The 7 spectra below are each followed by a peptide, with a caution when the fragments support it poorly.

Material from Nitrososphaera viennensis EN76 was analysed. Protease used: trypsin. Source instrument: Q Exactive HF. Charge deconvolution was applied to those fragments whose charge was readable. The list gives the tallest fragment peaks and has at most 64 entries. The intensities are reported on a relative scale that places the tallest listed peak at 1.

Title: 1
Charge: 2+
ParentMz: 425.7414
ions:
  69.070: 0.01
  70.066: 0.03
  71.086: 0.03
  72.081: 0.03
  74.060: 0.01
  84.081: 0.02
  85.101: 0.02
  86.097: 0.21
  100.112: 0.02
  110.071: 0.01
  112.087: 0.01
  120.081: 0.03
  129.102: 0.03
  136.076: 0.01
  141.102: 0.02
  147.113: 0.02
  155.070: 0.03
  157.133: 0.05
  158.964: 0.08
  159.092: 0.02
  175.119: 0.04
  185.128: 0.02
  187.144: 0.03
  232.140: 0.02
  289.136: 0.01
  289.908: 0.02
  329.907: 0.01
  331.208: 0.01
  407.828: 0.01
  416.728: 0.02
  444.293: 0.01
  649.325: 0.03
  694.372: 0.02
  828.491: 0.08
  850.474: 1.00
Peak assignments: 175.119 is y1 +R | 232.140 is y2 +G | 331.208 is y3 +V | 444.293 is y4 +I | 185.128 is b2 +AL | 649.325 is y6-NH3 | 157.133 is a2 | 850.474 is p | 72.081 is imm. V | 86.097 is imm. L/I | 112.087 is imm. R-NH3
Peptide candidates: {"ALAEIVGR, carrying a sodium ion in place of a proton (+21.982 Da) at an undetermined site": "75%"}

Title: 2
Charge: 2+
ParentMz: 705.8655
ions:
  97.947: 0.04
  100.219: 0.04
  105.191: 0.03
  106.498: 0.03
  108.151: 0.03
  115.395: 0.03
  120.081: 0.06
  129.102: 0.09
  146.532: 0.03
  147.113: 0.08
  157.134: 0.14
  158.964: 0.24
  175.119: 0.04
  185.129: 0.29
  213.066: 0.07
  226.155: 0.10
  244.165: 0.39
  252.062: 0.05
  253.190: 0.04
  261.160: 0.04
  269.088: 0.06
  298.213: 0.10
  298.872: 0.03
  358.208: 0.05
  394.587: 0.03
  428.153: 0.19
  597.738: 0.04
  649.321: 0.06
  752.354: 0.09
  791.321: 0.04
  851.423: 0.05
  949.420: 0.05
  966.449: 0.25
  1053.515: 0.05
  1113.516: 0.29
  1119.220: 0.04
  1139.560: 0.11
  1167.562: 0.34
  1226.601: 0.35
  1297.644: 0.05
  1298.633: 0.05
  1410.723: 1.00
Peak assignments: 147.113 is y1 +K | 244.165 is y2 +P | 358.208 is y3 +N | 752.354 is y7 | 851.423 is y8 +V | 966.449 is y9 +D | 1113.516 is y10 +F | 1226.601 is y11 +L | 1297.644 is y12 +A | 649.321 is y12 2+ | 185.129 is b2 +LA | 298.213 is b3 +L | 1053.515 is b10 | 1167.562 is b11 +N | 129.102 is y1-H2O | 226.155 is y2-H2O | 949.420 is y9-NH3 | 157.134 is a2 | 1410.723 is p | 261.160 is internal LF | 120.081 is imm. F
Peptide candidates: {"LALFDVSDVANPK and a sodium ion in place of a proton (+21.982 Da), position not fixed by the fragments": "90%"}

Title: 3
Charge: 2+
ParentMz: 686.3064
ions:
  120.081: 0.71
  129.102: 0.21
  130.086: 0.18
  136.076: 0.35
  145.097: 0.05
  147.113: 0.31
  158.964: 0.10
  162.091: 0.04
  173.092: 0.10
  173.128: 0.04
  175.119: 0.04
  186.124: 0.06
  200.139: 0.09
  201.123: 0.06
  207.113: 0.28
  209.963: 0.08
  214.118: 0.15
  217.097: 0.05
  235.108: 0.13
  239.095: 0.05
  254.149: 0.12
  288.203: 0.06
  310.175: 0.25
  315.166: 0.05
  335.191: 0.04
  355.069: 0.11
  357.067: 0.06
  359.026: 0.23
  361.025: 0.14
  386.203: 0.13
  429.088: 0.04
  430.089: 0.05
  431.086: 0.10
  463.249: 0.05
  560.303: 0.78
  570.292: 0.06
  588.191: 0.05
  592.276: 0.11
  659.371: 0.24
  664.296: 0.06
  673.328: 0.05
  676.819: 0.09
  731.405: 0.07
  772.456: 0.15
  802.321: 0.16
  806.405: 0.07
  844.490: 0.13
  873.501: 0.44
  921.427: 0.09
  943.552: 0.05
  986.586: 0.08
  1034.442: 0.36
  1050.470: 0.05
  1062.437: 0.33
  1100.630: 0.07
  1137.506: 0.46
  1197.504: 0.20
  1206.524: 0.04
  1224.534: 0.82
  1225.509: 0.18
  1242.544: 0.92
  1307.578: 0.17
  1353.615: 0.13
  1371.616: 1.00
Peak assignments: 147.113 is y1 +K | 310.175 is y2 +Y | 570.292 is y4 +PY | 921.427 is y7 +D(+21.98)LT | 1050.470 is y8 +E | 1137.506 is y9 +S | 1224.534 is y10 +S | 235.108 is b2 +FS | 588.191 is b5 +SED(+21.98) | 802.321 is b7 +LT | 1062.437 is b9 +PY | 1225.509 is b10 +Y | 129.102 is y1-H2O | 130.086 is y1-NH3 | 1206.524 is y10-H2O | 217.097 is b2-H2O | 207.113 is a2 | 1034.442 is a9 | 1197.504 is a10 | 120.081 is imm. F | 136.076 is imm. Y
Peptide candidates: {"FSSEDLTPYYK plus a sodium ion in place of a proton (+21.982 Da), site not determined": "90%"}

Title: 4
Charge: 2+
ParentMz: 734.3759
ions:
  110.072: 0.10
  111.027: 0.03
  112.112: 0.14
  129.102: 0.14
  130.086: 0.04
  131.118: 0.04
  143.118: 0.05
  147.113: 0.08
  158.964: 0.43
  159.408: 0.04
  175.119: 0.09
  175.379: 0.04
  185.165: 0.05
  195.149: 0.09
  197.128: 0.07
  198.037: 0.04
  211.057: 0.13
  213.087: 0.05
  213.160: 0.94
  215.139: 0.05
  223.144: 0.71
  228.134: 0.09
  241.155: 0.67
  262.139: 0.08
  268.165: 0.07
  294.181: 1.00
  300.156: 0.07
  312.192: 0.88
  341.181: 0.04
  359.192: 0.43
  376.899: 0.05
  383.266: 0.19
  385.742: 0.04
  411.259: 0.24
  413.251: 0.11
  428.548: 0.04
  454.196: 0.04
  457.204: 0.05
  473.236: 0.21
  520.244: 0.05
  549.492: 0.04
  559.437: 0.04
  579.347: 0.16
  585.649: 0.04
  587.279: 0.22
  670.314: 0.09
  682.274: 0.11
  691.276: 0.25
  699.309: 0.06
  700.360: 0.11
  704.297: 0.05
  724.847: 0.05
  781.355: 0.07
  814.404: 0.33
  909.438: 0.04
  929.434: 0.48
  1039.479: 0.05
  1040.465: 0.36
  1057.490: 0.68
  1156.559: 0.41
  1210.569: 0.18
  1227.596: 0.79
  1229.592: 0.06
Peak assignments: 147.113 is y1 +K | 262.139 is y2 +D | 359.192 is y3 +P | 473.236 is y4 +N | 587.279 is y5 +N | 700.360 is y6 +L | 814.404 is y7 +N | 929.434 is y8 +D | 1057.490 is y9 +Q | 1156.559 is y10 +V | 1227.596 is y11 +A | 241.155 is b2 +(+26.02)-IT | 312.192 is b3 +A | 411.259 is b4 +V | 129.102 is y1-H2O | 130.086 is y1-NH3 | 341.181 is y3-H2O | 1039.479 is y9-H2O | 1040.465 is y9-NH3 | 520.244 is y9-H2O 2+ | 1210.569 is y11-NH3 | 223.144 is b2-H2O | 294.181 is b3-H2O | 112.112 is a1 | 213.160 is a2 | 383.266 is a4 | 213.087 is internal PD | 228.134 is internal VQ | 457.204 is internal VQDN
Peptide candidates: {"(+26.02)-ITAVQDNLNNPDK": "85%"}
Precursor mass error: +0.5 ppm
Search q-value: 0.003

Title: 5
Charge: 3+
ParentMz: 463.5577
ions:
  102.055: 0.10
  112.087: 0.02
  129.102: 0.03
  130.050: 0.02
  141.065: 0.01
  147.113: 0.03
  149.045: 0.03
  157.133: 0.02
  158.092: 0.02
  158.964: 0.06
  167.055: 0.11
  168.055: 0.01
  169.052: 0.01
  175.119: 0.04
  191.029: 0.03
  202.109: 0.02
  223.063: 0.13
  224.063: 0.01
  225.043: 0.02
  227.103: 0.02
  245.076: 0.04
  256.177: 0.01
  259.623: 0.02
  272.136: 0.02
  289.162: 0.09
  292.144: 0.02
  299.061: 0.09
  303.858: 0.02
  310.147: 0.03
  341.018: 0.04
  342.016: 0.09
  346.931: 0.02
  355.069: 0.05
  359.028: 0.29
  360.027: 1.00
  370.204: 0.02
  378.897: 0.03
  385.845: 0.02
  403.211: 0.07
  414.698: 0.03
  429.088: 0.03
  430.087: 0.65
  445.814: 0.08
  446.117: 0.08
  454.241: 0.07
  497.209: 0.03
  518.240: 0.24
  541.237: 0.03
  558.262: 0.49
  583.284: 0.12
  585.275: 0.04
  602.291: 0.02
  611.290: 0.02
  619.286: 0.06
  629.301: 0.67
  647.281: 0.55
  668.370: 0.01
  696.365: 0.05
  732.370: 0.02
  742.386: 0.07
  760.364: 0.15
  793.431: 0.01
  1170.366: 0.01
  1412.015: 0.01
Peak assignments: 175.119 is y1 +R | 289.162 is y2 +N | 558.262 is y5 +GT(-18.01)E | 629.301 is y6 +A | 742.386 is y7 +L | 256.177 is b2 +RV | 403.211 is b3 +M(+15.99) | 202.109 is b3 2+ | 518.240 is b4 +D | 259.623 is b4 2+ | 647.281 is b5 +E | 760.364 is b6 +L | 158.092 is y1-NH3 | 272.136 is y2-NH3 | 541.237 is y5-NH3 | 611.290 is y6-H2O | 454.241 is b4-CH4SO | 583.284 is b5-CH4SO | 696.365 is b6-CH4SO | 619.286 is a5 | 732.370 is a6 | 102.055 is imm. E | 112.087 is imm. R-NH3
Peptide candidates: {"RVM(+15.99)DELAGT(-18.01)ENR": "45%", "RVM(+15.99)DELAGTE(-18.01)NR": "45%"}
Same sequence; the site is what is uncertain.

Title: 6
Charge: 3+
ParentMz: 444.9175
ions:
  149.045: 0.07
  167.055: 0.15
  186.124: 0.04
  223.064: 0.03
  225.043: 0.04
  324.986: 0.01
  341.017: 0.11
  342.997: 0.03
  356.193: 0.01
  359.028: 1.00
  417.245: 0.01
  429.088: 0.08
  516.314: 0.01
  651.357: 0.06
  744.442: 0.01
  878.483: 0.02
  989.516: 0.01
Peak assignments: 417.245 is y3 +LER | 651.357 is y5 +PH | 878.483 is y7 +NI | 989.516 is y8-NH3 | 186.124 is a2
Peptide candidates: {"NVIQNIPHLER": "90%"}
Precursor mass error: -0.2 ppm
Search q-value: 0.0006

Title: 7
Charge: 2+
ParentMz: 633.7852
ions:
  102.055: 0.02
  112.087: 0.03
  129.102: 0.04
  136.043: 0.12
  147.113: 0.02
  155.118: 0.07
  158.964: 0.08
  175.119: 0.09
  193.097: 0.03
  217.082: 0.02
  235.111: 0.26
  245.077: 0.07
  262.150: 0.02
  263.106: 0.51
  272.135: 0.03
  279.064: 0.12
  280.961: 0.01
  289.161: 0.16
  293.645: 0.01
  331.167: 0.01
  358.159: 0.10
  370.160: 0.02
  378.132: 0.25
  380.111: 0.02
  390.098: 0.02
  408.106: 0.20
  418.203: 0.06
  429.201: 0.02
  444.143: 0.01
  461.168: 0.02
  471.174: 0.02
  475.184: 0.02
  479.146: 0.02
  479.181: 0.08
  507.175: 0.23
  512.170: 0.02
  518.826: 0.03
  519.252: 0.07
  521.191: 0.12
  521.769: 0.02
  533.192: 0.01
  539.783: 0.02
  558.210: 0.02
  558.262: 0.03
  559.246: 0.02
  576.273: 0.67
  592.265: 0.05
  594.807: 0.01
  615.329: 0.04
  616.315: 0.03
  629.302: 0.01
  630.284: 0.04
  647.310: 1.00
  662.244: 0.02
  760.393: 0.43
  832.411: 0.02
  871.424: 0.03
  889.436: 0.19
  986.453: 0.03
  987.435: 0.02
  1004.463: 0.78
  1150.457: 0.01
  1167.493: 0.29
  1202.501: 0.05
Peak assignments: 175.119 is y1 +R | 289.161 is y2 +N | 418.203 is y3 +E | 519.252 is y4 +T | 576.273 is y5 +G | 647.310 is y6 +A | 760.393 is y7 +L | 889.436 is y8 +E | 1004.463 is y9 +D | 1167.493 is y10 +M(+31.99) | 263.106 is b2 +VM(+31.99) | 378.132 is b3 +D | 507.175 is b4 +E | 272.135 is y2-NH3 | 558.262 is y5-H2O | 559.246 is y5-NH3 | 629.302 is y6-H2O | 630.284 is y6-NH3 | 871.424 is y8-H2O | 986.453 is y9-H2O | 987.435 is y9-NH3 | 1150.457 is y10-NH3 | 235.111 is a2 | 479.181 is a4 | 217.082 is internal DE-CO | 245.077 is internal DE | 279.064 is internal M(+31.99)D | 358.159 is internal DEL | 390.098 is internal M(+31.99)DE-H2O | 408.106 is internal M(+31.99)DE | 429.201 is internal DELA | 521.191 is internal M(+31.99)DEL | 102.055 is imm. E | 112.087 is imm. R-NH3
Peptide candidates: {"VM(+31.99)DELAGTENR": "90%"}
Precursor mass error: +0.1 ppm
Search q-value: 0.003